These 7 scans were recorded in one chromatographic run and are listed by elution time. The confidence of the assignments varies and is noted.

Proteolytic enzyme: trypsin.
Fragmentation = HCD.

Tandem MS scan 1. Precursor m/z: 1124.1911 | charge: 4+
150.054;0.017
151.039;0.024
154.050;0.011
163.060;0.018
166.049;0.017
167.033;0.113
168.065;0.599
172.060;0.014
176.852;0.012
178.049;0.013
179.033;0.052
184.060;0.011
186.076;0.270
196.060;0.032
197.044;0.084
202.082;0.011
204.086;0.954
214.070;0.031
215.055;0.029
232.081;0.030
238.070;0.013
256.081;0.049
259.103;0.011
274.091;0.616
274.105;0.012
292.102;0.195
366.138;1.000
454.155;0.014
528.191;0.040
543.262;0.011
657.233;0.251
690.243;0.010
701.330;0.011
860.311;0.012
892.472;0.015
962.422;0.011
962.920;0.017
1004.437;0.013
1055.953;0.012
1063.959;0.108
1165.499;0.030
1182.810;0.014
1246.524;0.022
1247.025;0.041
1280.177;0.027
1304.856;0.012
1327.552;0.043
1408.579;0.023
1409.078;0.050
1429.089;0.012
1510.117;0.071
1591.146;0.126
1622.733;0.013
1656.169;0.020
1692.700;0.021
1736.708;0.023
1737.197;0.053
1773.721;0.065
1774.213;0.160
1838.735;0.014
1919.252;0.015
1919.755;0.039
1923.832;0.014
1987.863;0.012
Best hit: NSGLYTC[Carbamidomethyl]QAN[Glycan:HexNAc5Hex6NeuAc2]NSASGHSR
Reliability: 90%
Ions assigned:
y5: 543.262
y7: 701.330
b2: 202.082
b3: 259.103
ox HexNAc-2H2O: 168.065
ox HexNAc-H2O: 186.076
ox HexNAc: 204.086
ox NeuAc-H2O: 274.091
ox NeuAc: 292.102
ox HexHexNAc: 366.138
ox Hex2HexNAc: 528.191
ox HexHexNAcNeuAc: 657.233
Y0++: 962.422
Y1++: 1063.959
Y2++: 1165.499
Y3++: 1246.524
Y4++: 1327.552
Y5++: 1408.579
Y0: 1923.832
Y0++ iso1: 962.920
Y3++ iso1: 1247.025
Y5++ iso1: 1409.078

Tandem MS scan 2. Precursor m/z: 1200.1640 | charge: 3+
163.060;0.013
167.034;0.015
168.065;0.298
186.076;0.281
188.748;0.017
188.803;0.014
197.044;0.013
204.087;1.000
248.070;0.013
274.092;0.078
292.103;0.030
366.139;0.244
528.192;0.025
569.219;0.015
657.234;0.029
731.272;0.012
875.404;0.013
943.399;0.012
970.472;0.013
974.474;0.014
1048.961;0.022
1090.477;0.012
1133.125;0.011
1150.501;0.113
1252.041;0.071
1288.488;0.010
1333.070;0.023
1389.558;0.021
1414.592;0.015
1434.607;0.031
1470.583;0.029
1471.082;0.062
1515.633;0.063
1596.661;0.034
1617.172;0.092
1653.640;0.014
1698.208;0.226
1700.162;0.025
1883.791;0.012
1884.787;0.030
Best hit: unknown

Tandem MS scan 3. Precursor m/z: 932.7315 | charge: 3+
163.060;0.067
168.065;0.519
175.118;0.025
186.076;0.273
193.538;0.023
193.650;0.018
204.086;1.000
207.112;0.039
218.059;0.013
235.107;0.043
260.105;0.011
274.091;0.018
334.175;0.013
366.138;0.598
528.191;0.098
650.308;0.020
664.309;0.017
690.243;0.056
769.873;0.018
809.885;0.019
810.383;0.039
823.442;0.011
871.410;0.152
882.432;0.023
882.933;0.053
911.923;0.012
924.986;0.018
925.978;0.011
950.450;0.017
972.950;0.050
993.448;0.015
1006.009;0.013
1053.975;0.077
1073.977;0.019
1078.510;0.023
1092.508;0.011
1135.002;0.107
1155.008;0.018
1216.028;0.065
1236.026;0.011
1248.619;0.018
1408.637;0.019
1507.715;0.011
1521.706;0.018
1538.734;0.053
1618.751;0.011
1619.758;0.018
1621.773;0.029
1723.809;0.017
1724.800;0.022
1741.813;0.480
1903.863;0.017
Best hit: AYVC[Carbamidomethyl]GIQNSVSAN[Glycan:HexNAc3Hex4]R
Reliability: 90%
Ions assigned:
y1: 175.118
b2: 235.107
b3: 334.175
b6: 664.309
b9: 993.448
b10: 1092.508
a2: 207.112
ox HexNAc-2H2O: 168.065
ox HexNAc-H2O: 186.076
ox HexNAc: 204.086
ox HexHexNAc: 366.138
ox Hex2HexNAc: 528.191
Y0++: 769.873
Y1++: 871.410
Y2++: 972.950
Y3++: 1053.975
Y4++: 1135.002
Y5++: 1216.028
Y0: 1538.734
Y1: 1741.813
internal C[Carbamidomethyl]G: 218.059
internal VC[Carbamidomethyl]: 260.105

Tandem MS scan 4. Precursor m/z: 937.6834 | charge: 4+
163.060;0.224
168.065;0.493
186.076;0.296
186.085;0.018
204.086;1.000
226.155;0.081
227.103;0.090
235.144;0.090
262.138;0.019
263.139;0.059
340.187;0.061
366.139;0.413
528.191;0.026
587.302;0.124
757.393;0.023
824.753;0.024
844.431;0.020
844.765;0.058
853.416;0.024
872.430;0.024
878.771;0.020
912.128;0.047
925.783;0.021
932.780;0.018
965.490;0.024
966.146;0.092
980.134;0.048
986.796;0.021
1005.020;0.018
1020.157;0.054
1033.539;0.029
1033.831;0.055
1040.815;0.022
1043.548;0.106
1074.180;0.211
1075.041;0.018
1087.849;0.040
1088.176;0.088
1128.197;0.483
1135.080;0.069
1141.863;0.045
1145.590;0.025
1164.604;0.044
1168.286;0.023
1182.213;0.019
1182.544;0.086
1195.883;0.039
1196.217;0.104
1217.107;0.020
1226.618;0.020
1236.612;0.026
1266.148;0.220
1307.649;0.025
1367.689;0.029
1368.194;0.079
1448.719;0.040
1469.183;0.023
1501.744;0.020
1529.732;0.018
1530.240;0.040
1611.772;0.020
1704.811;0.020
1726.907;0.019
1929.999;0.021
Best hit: VYPELPKPSISSN[Glycan:HexNAc3Hex5]NSKPVEDK
Reliability: 90%
Ions assigned:
y2: 262.138
y5: 587.302
y14: 1501.744
y16: 1726.907
y19++: 1033.539
b2: 263.139
a2: 235.144
ox HexNAc-2H2O: 168.065
ox HexNAc-H2O: 186.076
ox HexNAc: 204.086
ox HexHexNAc: 366.139
ox Hex2HexNAc: 528.191
Y1+++: 844.431
Y2+++: 912.128
Y3+++: 966.146
Y4+++: 1020.157
Y5+++: 1074.180
Y0++: 1164.604
Y1++: 1266.148
Y2++: 1367.689
Y3++: 1448.719
Y4++: 1529.732
internal PK: 226.155
internal PE: 227.103
internal PEL: 340.187
Y1+++ iso1: 844.765
Y2++ iso1: 1368.194
Y4++ iso1: 1530.240

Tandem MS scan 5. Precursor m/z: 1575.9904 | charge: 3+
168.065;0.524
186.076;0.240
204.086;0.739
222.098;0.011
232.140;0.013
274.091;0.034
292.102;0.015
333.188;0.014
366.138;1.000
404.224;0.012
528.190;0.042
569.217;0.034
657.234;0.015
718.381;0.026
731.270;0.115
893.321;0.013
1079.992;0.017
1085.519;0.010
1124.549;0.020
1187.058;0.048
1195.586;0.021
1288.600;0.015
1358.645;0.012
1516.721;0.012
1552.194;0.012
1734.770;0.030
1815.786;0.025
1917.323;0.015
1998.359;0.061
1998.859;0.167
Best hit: ITPNNNGTYAC[Carbamidomethyl]FVSNLATGR plus an N-glycan near 2556 Da; its composition is open
Reliability: 90%
Ions assigned:
y2: 232.140
y3: 333.188
y4: 404.224
y7: 718.381
y10: 1124.549
y11: 1195.586
y12: 1358.645
y14: 1516.721
ox HexNAc-2H2O: 168.065
ox HexNAc-H2O: 186.076
ox HexNAc: 204.086
ox HexHexNAc: 366.138
ox Hex2HexNAc: 528.190
Y0++: 1085.519
Y1++: 1187.058
Y2++: 1288.600

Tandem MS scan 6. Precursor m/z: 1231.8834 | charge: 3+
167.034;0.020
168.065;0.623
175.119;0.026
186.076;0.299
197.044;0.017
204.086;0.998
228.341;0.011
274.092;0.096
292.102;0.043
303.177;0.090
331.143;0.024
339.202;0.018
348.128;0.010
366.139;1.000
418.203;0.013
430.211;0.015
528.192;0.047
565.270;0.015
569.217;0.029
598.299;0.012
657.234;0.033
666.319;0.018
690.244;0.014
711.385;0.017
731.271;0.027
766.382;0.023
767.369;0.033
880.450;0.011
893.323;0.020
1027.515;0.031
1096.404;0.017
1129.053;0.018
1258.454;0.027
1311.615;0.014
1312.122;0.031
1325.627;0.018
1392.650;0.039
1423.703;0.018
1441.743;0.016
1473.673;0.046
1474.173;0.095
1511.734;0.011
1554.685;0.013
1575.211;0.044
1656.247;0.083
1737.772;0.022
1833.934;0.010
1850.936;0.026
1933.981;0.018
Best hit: GLC[Carbamidomethyl]VLSVGANLTTFDGAR, glycosylated (about 1841 Da of glycan, composition uncertain), taking the precursor as the M+2 isotope peak
Reliability: 90%
Ions assigned:
y1: 175.119
y3: 303.177
y4: 418.203
y5: 565.270
y6: 666.319
y7: 767.369
y8: 880.450
b3: 331.143
b4: 430.211
ox HexNAc-2H2O: 168.065
ox HexNAc-H2O: 186.076
ox HexNAc: 204.086
ox NeuAc-H2O: 274.092
ox NeuAc: 292.102
ox HexHexNAc: 366.139
ox Hex2HexNAc: 528.192
ox HexHexNAcNeuAc: 657.234
Y1++: 1027.515
Y2++: 1129.053
Y0: 1850.936

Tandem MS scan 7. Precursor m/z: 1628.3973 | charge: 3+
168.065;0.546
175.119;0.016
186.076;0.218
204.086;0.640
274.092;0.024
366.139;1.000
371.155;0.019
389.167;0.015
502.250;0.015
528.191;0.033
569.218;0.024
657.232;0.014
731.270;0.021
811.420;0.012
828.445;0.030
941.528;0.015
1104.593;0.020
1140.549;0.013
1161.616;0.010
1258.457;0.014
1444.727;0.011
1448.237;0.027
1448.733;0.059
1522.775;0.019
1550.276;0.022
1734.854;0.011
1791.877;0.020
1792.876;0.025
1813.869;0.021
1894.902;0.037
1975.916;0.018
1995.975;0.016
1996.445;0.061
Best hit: none found